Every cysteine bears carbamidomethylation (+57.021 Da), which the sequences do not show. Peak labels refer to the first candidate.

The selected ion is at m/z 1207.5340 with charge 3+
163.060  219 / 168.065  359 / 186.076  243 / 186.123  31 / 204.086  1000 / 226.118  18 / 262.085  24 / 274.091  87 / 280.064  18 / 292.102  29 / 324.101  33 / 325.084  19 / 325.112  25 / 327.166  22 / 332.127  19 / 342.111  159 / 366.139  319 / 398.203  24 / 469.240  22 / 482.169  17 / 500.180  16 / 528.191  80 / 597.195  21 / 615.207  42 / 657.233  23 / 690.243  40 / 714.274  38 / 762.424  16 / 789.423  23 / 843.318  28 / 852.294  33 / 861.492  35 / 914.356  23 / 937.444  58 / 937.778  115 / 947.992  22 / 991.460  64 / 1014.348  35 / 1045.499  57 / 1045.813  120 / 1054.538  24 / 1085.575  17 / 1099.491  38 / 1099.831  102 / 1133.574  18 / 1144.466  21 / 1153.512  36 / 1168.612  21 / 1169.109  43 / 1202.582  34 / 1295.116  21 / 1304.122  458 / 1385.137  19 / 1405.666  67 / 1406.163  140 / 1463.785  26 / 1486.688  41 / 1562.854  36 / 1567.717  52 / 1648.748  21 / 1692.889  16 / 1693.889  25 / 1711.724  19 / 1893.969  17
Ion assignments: no assignments
Top candidate: unassigned

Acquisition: The peptides come from proteins digested with trypsin. The data were collected using HCD fragmentation.